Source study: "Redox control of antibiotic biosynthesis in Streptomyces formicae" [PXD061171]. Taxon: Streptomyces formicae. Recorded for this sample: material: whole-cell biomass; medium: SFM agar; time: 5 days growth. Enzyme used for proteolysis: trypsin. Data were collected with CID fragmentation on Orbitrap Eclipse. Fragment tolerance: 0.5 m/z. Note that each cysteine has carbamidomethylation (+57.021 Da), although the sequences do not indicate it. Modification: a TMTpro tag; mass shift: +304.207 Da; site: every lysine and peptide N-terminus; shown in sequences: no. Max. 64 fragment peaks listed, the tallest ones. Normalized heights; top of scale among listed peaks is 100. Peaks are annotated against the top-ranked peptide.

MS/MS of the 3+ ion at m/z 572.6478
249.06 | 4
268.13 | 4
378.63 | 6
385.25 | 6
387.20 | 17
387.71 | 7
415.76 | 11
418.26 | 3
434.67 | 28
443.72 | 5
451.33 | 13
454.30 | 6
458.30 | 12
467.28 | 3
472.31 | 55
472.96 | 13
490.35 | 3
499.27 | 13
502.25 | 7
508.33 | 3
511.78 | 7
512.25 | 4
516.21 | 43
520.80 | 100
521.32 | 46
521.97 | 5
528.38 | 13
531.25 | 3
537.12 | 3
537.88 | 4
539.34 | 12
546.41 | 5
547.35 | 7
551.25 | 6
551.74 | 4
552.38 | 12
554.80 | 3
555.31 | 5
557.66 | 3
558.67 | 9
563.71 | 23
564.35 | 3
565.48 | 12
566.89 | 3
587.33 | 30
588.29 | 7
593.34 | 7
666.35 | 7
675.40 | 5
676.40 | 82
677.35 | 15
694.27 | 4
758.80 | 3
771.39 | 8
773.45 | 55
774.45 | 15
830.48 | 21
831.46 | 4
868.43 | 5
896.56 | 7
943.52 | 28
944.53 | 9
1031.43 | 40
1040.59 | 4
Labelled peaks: y(3) (385.25), y(5) (587.33), y(6) 2+ (387.20), y(7) 2+ (443.72), y(9) (1040.59), y(9) 2+ (520.80), b(2) (547.35), b(3) (676.40), b(5) (830.48), b(5) 2+ (415.76), b(7) 2+ (565.48), b(9) 2+ (666.35), b(11) 2+ (771.39), y(4)-H2O (454.30), y(6) or b(4) (773.45), y(8) or b(6) (943.52), y(5) iso1 (588.29), b(3) iso1 (677.35), b(5) iso1 (831.46)
Suggested sequence: ELEPGLWDSPLR (99%)
Monoisotopic mass: 1714.9215 Da; Explained intensity: 46%; Bond coverage: 7 of 11; Protein: Glutathione hydrolase proenzyme (KY5_6696, A0A291QJS0); Residues: 522-533; Organism: Streptomyces formicae; Residues the ladder does not order: E1-L2, P4-G5, D8-S9, P10-L11